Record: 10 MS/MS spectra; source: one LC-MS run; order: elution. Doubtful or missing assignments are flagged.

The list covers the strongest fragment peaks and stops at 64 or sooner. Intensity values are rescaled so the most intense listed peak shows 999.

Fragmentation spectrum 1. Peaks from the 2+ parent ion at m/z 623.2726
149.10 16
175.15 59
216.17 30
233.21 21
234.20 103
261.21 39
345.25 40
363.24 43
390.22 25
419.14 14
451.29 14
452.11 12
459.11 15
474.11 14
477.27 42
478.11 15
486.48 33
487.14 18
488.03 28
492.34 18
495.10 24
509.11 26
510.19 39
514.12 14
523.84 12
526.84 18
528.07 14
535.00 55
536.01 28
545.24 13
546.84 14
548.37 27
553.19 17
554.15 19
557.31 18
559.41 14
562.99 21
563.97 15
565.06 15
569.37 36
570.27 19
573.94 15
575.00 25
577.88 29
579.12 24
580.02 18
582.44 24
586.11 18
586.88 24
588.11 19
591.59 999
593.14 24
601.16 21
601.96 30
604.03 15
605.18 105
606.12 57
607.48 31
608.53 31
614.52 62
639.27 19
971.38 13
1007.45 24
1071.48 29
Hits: no confident match

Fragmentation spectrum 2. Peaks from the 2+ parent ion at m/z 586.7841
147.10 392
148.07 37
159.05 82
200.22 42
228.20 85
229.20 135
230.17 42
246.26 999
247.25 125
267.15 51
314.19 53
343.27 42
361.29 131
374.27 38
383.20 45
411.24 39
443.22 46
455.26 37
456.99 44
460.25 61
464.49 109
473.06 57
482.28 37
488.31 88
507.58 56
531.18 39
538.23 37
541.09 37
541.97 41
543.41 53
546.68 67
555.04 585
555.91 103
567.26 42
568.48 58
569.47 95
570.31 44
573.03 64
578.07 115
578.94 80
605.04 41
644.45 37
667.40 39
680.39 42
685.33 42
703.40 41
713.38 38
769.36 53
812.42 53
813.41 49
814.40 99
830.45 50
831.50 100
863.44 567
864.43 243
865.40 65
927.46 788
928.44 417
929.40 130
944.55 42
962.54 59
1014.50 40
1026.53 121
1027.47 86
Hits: no confident match

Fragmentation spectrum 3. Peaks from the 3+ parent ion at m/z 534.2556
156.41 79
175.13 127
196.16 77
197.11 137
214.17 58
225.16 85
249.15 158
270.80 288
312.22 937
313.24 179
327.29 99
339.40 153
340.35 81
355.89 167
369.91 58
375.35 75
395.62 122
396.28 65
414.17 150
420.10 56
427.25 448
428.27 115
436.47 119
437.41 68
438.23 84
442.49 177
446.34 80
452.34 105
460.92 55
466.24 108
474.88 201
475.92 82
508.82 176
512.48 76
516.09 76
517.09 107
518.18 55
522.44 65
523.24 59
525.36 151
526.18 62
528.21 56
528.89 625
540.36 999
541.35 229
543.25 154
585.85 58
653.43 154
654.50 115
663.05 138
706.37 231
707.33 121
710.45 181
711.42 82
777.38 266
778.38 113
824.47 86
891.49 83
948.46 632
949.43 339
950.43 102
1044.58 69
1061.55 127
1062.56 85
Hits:
1) M[Dioxidation]LHEYANGLLDHR (prob. 0.85)
2) something else (prob. 0.15)
Interpreted peaks:
| m/z | ion |
|---|---|
| 175.13 | y1 |
| 312.22 | y2 |
| 427.25 | y3 |
| 214.17 | y3^2 |
| 540.36 | y4 |
| 270.80 | y4^2 |
| 653.43 | y5 |
| 327.29 | y5^2 |
| 710.45 | y6 |
| 355.89 | y6^2 |
| 824.47 | y7 |
| 663.05 | y11^2 |
| 442.49 | y11^3 |
| 414.17 | b3 |
| 543.25 | b4 |
| 706.37 | b5 |
| 777.38 | b6 |
| 891.49 | b7 |
| 446.34 | b7^2 |
| 948.46 | b8 |
| 474.88 | b8^2 |
| 1061.55 | b9 |
| 396.28 | b3-18 |
| 525.36 | b4-18 |
| 1044.58 | b9-17 |
| 249.15 | a2 |
| 428.27 | y3 isotope |
| 526.18 | b4-18 isotope |
| 541.35 | y4 isotope |
| 707.33 | b5 isotope |
| 711.42 | y6 isotope |
| 778.38 | b6 isotope |
| 949.43 | b8 isotope |
| 1062.56 | b9 isotope |

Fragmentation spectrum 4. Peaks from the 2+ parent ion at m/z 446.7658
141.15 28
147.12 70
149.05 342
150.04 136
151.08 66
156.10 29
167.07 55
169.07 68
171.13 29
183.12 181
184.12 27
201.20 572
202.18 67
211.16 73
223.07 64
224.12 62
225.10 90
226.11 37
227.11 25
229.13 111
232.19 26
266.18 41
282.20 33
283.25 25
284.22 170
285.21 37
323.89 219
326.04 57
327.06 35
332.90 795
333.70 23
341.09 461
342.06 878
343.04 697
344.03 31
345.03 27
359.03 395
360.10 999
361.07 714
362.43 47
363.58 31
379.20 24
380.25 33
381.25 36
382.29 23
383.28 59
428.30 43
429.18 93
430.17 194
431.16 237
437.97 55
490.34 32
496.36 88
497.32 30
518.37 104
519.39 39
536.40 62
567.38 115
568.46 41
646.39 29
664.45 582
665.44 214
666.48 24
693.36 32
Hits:
1) EVPALVHK (prob. 0.99)
Interpreted peaks:
| m/z | ion |
|---|---|
| 147.12 | y1 |
| 284.22 | y2 |
| 383.28 | y3 |
| 496.36 | y4 |
| 567.38 | y5 |
| 664.45 | y6 |
| 332.90 | y6^2 |
| 229.13 | b2 |
| 266.18 | y2-18 |
| 211.16 | b2-18 |
| 379.20 | b4-18 |
| 201.20 | a2 |
| 497.32 | y4 isotope |
| 568.46 | y5 isotope |
| 665.44 | y6 isotope |

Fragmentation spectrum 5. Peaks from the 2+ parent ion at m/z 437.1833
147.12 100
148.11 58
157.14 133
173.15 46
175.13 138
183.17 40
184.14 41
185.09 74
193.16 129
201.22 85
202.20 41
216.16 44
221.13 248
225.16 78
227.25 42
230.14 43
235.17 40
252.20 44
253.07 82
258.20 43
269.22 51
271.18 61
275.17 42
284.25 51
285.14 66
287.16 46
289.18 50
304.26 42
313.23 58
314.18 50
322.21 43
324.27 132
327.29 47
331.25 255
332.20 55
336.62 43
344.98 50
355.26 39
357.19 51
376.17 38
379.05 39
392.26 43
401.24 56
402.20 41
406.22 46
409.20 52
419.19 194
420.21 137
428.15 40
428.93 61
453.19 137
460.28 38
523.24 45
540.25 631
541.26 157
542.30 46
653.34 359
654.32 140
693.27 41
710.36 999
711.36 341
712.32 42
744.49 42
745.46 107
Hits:
1) YGLSC[+45.9877]ER (prob. 0.90)
Interpreted peaks:
| m/z | ion |
|---|---|
| 175.13 | y1 |
| 304.26 | y2 |
| 453.19 | y3 |
| 540.25 | y4 |
| 653.34 | y5 |
| 710.36 | y6 |
| 221.13 | b2 |
| 157.14 | y1-18 |
| 287.16 | y2-17 |
| 523.24 | y4-17 |
| 693.27 | y6-17 |
| 193.16 | a2 |
| 541.26 | y4 isotope |
| 654.32 | y5 isotope |
| 711.36 | y6 isotope |

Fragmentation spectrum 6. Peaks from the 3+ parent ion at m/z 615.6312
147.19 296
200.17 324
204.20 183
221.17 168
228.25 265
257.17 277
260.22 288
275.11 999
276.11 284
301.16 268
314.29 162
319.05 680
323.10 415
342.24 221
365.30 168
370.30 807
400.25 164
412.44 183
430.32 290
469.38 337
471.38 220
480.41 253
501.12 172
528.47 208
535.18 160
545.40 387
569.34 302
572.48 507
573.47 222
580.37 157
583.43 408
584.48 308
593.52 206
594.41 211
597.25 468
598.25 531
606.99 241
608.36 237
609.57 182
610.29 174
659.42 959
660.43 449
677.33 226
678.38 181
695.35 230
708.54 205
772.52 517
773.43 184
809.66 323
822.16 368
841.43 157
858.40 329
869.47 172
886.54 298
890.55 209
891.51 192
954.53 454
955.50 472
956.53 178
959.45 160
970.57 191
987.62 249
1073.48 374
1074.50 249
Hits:
1) NIHDQSM[Dioxidation]TNINDGLLK (prob. 0.90)
Interpreted peaks:
| m/z | ion |
|---|---|
| 147.19 | y1 |
| 260.22 | y2 |
| 430.32 | y4 |
| 545.40 | y5 |
| 659.42 | y6 |
| 772.52 | y7 |
| 886.54 | y8 |
| 987.62 | y9 |
| 809.66 | y14^2 |
| 228.25 | b2 |
| 365.30 | b3 |
| 608.36 | b5 |
| 695.35 | b6 |
| 858.40 | b7 |
| 959.45 | b8 |
| 1073.48 | b9 |
| 708.54 | b12^2 |
| 869.47 | y8-17 |
| 970.57 | y9-17 |
| 677.33 | b6-18 |
| 471.38 | b8-18^2 |
| 200.17 | a2 |
| 580.37 | a5 |
| 480.41 | b8^2 or b4 |
| 660.43 | y6 isotope |
| 773.43 | y7 isotope |
| 1074.50 | b9 isotope |

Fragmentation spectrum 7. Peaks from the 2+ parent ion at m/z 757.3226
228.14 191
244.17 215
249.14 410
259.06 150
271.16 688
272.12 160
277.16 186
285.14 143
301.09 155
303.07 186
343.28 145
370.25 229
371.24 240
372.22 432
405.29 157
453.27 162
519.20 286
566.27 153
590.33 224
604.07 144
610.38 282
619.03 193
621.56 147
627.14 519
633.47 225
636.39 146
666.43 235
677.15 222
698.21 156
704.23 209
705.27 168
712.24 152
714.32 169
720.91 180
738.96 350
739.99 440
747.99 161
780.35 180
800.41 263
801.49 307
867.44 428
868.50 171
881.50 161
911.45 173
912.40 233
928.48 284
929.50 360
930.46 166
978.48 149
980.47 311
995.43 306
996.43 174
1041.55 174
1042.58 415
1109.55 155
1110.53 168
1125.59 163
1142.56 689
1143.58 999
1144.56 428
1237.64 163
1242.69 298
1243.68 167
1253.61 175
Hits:
1) SGVQM[Oxidation]NTNFFHES (prob. 0.99)
Interpreted peaks:
| m/z | ion |
|---|---|
| 666.43 | y5 |
| 780.35 | y6 |
| 881.50 | y7 |
| 995.43 | y8 |
| 244.17 | b3 |
| 633.47 | b6 |
| 1253.61 | y10-17 |
| 372.22 | y3 or b4 |
| 519.20 | y4 or b5 |
| 978.48 | b9-17 or y8-17 |
| 1125.59 | b10-17 or y9-17 |
| 1142.56 | y9 or b10 |
| 996.43 | y8 isotope |

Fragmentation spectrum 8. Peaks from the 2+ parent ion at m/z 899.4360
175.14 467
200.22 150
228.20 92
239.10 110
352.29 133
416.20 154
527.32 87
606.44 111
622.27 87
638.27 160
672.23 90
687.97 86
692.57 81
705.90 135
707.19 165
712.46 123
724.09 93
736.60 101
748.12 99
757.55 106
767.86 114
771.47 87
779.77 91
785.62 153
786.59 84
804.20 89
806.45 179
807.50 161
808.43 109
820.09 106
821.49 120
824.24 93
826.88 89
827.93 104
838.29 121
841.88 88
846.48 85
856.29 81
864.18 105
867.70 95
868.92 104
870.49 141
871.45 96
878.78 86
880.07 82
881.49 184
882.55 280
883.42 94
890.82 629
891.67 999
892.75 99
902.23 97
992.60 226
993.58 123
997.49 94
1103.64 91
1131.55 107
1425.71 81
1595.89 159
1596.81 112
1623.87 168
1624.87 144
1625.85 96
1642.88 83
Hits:
1) NLQNNAEWVYQGAIR, carrying a sodium ion in place of a proton (+21.982 Da) at an undetermined site (prob. 0.40)
2) something else (prob. 0.60)
Interpreted peaks:
| m/z | ion |
|---|---|
| 175.14 | y1 |
| 416.20 | y4 |
| 707.19 | y6 |
| 228.20 | b2 |
| 1623.87 | b14 |
| 527.32 | y5-17 |
| 1425.71 | y12-17 |
| 638.27 | b6-17 |
| 200.22 | a2 |
| 806.45 | y7 or b7 |
| 992.60 | y8 or b8 |
| 890.82 | p-18^2 |
| 1624.87 | b14 isotope |

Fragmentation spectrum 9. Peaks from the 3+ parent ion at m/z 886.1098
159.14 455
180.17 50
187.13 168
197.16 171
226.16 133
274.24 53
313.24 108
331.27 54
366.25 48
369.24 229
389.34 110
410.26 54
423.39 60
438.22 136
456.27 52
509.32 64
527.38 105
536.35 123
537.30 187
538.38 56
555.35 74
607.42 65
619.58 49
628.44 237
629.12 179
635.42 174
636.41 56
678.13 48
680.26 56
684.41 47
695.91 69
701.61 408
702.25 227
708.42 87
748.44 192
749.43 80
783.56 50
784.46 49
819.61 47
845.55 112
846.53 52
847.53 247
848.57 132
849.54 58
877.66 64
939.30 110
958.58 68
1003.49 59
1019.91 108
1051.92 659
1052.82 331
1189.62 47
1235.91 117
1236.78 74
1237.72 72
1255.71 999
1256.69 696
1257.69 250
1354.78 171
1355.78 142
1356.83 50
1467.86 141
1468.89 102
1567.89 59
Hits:
1) SFGGGTGSGFTSLLM[Oxidation]ERLTGEYSRK picked at isotope +2 (prob. 0.25)
2) something else (prob. 0.75)
Interpreted peaks:
| m/z | ion |
|---|---|
| 555.35 | y9^2 |
| 708.42 | b9 |
| 635.42 | b14^2 |
| 958.58 | b19^2 |
| 1051.92 | b21^2 |
| 274.24 | b3-18 |
| 331.27 | b4-18 |
| 680.26 | a9 |
| 536.35 | y4-17 or a7 |

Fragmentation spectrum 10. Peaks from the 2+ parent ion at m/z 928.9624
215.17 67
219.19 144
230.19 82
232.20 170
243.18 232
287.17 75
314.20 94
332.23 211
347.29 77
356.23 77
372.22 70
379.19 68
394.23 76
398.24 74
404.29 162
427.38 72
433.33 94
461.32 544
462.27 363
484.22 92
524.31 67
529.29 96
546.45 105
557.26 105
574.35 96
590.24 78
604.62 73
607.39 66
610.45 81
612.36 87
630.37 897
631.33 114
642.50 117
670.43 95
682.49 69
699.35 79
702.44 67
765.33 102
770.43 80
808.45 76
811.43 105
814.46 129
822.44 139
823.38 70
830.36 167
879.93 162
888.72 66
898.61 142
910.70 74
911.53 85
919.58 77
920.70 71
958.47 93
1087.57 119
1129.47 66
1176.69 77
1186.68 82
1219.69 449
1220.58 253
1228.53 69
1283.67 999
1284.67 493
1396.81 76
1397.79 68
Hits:
1) FALEIPVEFSM[Dioxidation]VPM[Oxidation]AK (prob. 0.85)
2) something else (prob. 0.15)
Interpreted peaks:
| m/z | ion |
|---|---|
| 811.43 | y7 |
| 958.47 | y8 |
| 1087.57 | y9 |
| 1186.68 | y10 |
| 1283.67 | y11 |
| 642.50 | y11^2 |
| 1396.81 | y12 |
| 219.19 | b2 |
| 332.23 | b3 |
| 461.32 | b4 |
| 574.35 | b5 |
| 770.43 | b7 |
| 347.29 | y3-18 |
| 314.20 | b3-18 |
| 433.33 | a4 |
| 546.45 | a5 |
| 1284.67 | y11 isotope |
| 1397.79 | y12 isotope |

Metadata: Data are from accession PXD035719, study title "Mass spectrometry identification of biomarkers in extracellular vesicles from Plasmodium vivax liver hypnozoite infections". Recorded for this sample: material: plasma extracellular vesicles. The proteins had been digested by trypsin. Precursors were fragmented using HCD; instrument: Orbitrap Fusion Lumos. Low-resolution MS/MS; allow 0.5 m/z on fragment masses.